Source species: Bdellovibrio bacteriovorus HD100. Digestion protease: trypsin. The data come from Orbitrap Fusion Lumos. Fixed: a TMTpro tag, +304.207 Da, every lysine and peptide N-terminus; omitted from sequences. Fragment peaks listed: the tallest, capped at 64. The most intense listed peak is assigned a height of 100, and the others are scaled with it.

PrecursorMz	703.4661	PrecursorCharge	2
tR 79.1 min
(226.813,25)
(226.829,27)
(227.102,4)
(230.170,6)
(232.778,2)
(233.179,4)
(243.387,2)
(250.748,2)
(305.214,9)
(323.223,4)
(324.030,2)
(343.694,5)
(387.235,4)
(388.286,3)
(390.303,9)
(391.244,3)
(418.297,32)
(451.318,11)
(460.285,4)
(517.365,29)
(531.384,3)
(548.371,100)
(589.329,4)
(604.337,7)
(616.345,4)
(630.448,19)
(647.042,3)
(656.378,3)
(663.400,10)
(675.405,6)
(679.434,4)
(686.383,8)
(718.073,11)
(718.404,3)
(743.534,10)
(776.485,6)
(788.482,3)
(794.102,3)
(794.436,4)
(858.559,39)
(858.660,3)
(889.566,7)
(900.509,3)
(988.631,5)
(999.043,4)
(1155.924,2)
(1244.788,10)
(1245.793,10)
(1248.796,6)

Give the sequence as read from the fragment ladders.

In neutral form, the 2+ precursor at m/z 703.4661 has a mass of 1404.918 Da.

y-ion ladder, read starting at the C-terminus, from H2O plus a proton (19.018):
y1 451.318: +432.300 = K(+304.21)
y2 548.371: +97.053 = P
y3 663.400: +115.029 = D
y4 776.485: +113.085 = L/I
y5 889.566: +113.081 = L/I
y6 988.631: +99.065 = V
Difference between MH+ and the last y ion: 417.29 = L/I with the terminal +304.21

b ladder, starting at 1.007 for a proton, read from the N-terminus:
b1 418.297: +417.290 = L/I with the terminal +304.21
b2 517.365: +99.068 = V
b3 630.448: +113.083 = L/I
b4 743.534: +113.086 = L/I
b5 858.559: +115.025 = D
Spacing between the final b ion and MH+ minus water: 529.36 = a gap that could be K(+304.21) + P

The peptide that matches is LVLIDPK, with a calculated mass of 1404.920 Da. These steps cannot tell L from I.

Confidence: near certain
Peak identities:
* 305.214 = tag ion
* 390.303 = a1
* 418.297 = b1
* 451.318 = y1
* 517.365 = b2
* 548.371 = y2
* 630.448 = b3
* 663.400 = y3
* 743.534 = b4
* 776.485 = y4
* 858.559 = b5
* 889.566 = y5
* 988.631 = y6